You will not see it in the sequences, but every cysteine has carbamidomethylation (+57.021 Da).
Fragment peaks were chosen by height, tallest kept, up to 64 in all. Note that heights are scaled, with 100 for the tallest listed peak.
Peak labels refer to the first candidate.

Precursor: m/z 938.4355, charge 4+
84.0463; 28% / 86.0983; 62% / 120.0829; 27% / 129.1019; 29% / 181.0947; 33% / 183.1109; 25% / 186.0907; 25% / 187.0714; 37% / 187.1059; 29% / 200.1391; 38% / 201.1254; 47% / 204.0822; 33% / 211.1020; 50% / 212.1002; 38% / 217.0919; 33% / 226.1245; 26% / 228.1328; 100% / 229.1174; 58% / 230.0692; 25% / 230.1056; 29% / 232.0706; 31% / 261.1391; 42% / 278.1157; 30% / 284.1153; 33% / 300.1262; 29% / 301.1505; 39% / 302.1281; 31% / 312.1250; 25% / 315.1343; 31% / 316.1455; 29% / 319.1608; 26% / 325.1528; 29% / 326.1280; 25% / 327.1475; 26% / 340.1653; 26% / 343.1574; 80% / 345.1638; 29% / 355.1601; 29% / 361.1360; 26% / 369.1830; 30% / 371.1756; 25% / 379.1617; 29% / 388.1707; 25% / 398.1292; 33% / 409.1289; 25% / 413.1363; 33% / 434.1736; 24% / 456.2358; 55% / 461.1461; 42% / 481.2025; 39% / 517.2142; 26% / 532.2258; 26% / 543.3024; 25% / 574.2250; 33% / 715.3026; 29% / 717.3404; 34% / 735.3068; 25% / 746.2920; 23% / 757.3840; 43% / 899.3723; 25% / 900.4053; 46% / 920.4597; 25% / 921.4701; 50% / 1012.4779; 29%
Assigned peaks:
319.1608 y3
899.3723 y7
1012.4779 y8
228.1328 b2
343.1574 b3
456.2358 b4
129.1019 y1-H2O
301.1505 y3-H2O
302.1281 y3-NH3
735.3068 y6-NH3
325.1528 b3-H2O
326.1280 b3-NH3
200.1391 a2
300.1262 internal-NNA
86.0983 imm. L/I
120.0829 imm. F
Sequence: NLDLICANDVSQPTQGFNSDNNALHLFW[+3.9949]QDGDK - less likely
Neutral mass: 3749.713 Da

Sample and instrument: Origin (species): Escherichia coli. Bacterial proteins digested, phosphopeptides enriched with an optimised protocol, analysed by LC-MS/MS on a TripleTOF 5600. Experimental condition: extract: phosphopeptide enrichment. The enzyme used for digestion was trypsin. MS/MS acquired on TripleTOF 5600.